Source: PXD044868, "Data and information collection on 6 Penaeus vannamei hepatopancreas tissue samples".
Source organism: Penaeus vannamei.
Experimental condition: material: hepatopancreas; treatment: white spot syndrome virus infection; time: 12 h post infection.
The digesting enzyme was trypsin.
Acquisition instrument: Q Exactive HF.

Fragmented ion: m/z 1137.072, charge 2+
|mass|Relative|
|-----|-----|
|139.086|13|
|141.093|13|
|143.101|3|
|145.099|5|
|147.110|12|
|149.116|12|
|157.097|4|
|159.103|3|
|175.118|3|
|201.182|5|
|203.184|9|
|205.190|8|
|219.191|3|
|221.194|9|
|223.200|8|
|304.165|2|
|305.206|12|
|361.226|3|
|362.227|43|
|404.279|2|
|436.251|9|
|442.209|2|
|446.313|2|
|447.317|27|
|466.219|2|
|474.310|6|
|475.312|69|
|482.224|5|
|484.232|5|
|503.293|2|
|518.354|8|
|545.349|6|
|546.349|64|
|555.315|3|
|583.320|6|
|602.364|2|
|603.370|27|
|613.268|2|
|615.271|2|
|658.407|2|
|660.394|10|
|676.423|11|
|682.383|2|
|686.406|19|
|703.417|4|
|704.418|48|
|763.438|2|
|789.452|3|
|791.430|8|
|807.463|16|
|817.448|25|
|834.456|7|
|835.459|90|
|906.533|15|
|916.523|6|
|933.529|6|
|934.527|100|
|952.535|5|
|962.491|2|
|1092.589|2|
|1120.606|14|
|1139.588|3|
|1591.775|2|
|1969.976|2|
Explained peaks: {"y1": 175.118, "y4": 503.293, "y8": 962.491, "y14": 1591.775, "b1": 436.251, "b2": 583.320, "b3": 682.383}
Sequence: (itraq8)-MFVGGLSWETTQESLQR (prob. 0.90)
Mods: an iTRAQ 8-plex tag on the N-terminus
Formula: C93[13C]7H157N26[15N]O31S
Theoretical neutral mass: 2272.1465 Da
Intensity explained: 3%
Cleavages seen: 6 of 16
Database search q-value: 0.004
Source protein: Putative heterogeneous nuclear ribonucleoprotein 27C isoform X7 (C7M84_015083, A0A3R7Q2L3)
Location: 1-17
Observed mass: 2272.129 Da
Residues the ladder does not order: G4-E9, T10-E13, S14-Q16